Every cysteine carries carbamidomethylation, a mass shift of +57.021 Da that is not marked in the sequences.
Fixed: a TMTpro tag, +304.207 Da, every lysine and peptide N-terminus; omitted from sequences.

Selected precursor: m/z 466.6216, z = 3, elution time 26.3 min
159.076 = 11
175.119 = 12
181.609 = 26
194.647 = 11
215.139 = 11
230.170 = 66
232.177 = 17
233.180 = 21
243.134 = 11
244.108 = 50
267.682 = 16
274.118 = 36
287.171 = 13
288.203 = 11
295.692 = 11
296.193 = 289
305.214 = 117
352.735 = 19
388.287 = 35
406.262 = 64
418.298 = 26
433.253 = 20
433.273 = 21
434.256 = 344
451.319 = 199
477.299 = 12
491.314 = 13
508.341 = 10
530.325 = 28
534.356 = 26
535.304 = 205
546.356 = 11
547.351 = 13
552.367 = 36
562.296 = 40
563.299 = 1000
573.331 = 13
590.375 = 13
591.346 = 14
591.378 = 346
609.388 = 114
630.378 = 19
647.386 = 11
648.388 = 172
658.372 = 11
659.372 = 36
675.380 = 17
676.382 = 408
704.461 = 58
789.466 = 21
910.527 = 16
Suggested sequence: EELLGTK (98%)
Modified residues: only the fixed ones
Calculated monoisotopic mass: 1396.8423 Da
Precursor error: +0.5 ppm
Explained intensity: 84%
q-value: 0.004
Organism: Homo sapiens
Measured neutral mass: 1396.843 Da
Order not fixed by the main ion series: none
Fragment annotation: {"int(GT)": 159.076, "int(EL-CO)": 215.139, "int(EL)": 243.134, "y2-H2O++": 267.682, "y3-H2O++": 296.193, "tag ion": 305.214, "y4-H2O++": 352.735, "a1+": 406.262, "b1+": 434.256, "y1+": 451.319, "y2-H2O+": 534.356, "a2+": 535.304, "y2+": 552.367, "b2+": 563.299, "y3-H2O+": 591.378, "y3+": 609.388, "a3+": 648.388, "b3-H2O+": 658.372, "b3+": 676.382, "y4-H2O+": 704.461, "b4+": 789.466}

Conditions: The sample material stems from Homo sapiens. Sample conditions: material: Merkel cell carcinoma cells. Digested with trypsin. Fragment spectra were generated by HCD and measured on Orbitrap Eclipse.